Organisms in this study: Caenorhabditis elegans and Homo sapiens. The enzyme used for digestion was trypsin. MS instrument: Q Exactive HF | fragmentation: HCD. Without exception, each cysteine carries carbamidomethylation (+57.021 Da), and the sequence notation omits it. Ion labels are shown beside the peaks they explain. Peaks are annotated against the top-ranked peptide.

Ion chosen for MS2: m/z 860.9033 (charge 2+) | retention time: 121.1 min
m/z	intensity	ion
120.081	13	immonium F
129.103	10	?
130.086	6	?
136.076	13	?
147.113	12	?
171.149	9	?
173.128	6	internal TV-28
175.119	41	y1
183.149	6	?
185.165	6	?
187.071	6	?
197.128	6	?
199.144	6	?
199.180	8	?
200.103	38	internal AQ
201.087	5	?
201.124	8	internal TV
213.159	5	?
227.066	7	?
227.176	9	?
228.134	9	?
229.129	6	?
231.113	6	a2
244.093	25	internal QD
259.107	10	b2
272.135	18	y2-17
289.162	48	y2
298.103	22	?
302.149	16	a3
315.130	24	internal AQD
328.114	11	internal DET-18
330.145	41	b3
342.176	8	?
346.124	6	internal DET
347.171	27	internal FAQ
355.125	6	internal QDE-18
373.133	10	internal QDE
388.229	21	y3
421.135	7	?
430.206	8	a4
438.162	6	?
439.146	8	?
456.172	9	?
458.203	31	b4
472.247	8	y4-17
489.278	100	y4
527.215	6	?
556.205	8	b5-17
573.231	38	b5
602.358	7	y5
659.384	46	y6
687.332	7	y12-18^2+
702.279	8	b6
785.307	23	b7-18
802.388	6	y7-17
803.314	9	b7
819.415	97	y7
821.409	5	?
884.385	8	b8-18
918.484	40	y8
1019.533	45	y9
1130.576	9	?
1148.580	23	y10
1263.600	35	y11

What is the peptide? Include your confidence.
(-17.03)-QFAQDETVCGITVNR
Estimated probability: 99%

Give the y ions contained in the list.
y1, y2, y3, y4, y5, y6, y7, y8, y9, y10 and y11.

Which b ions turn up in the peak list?
b2, b3, b4, b5, b6 and b7.